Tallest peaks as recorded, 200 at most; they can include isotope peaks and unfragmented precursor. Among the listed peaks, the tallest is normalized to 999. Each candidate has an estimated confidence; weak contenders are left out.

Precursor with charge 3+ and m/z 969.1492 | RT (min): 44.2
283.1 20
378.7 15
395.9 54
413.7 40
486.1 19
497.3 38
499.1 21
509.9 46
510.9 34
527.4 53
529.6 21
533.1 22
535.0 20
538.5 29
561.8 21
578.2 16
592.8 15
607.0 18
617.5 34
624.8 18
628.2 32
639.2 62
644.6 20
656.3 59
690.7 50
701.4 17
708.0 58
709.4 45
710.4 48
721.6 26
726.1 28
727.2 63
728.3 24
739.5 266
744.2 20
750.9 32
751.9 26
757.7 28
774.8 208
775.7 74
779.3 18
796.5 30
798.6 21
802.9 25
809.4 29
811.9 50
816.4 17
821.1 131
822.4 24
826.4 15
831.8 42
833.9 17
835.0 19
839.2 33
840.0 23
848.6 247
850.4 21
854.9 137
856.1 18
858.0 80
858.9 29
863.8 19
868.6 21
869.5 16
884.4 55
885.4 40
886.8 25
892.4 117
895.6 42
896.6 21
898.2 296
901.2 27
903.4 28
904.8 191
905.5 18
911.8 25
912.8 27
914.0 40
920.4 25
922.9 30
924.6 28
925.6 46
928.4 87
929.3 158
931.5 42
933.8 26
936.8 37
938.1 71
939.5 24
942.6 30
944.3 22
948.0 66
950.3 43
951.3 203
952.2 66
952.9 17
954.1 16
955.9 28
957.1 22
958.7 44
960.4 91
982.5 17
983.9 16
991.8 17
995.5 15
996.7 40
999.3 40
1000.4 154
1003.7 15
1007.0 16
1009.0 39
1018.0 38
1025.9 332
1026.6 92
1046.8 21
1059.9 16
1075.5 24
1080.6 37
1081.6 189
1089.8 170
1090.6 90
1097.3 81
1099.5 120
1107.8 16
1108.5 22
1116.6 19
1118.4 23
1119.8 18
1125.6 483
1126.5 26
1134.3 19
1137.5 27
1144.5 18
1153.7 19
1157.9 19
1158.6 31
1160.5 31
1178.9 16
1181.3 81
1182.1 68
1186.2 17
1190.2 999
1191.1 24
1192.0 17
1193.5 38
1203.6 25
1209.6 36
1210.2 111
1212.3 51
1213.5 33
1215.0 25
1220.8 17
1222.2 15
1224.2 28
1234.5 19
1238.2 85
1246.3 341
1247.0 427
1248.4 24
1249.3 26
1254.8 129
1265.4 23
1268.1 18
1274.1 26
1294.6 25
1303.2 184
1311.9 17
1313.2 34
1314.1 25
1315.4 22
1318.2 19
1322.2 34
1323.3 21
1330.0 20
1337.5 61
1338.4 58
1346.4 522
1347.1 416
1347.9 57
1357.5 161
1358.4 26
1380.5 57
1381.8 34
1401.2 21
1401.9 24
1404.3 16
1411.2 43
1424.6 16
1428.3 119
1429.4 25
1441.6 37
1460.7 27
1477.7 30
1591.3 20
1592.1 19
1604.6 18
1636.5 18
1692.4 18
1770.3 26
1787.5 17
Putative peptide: NVSLIEAQNQIM(ox)APFDFDM(ox)AQILHK [secure]
Mods: oxidation on M12 and oxidation on M19
Molecular formula: C128H201N33O40S2
Theoretical neutral mass: 2904.4150 Da
Backbone bonds with an ion: 10 of 24
Protein's organism: Trichococcus patagoniensis
Precursor neutral mass: 2904.426 Da
Residues whose order the peaks leave open: N1-V2, A7-Q10, P14-M19, A20-K25
Fragment annotation:
1477.7 y(12)
739.5 y(12)++
774.8 y(13)++
848.6 y(14)++
904.8 y(15)++
1125.6 y(19)++
1190.2 y(20)++
1247.0 y(21)++
1303.2 y(22)++
1346.4 y(23)++
898.2 y(23)+++
527.4 b(5)
656.3 b(6)
1357.5 b(12)
1099.5 b(19)++
1181.3 y(20)-H2O++
960.4 y(16)-NH3++ or y(16)-H2O++
1025.9 y(17)++ or b(18)++
1089.8 y(18)++ or b(19)-H2O++
1358.4 b(12) isotope

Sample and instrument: The sample was obtained from Trichococcus patagoniensis. Sample conditions: strain: DSM 18806T; material: cells; treatment: growth at 0 °C; extract: French press lysate, in-gel tryptic digest; fraction: gel slice b. The enzyme used for digestion was trypsin. Spectra from LTQ Orbitrap, fragmentation method CID. Fragments were measured at unit resolution, so match them within 0.5 m/z.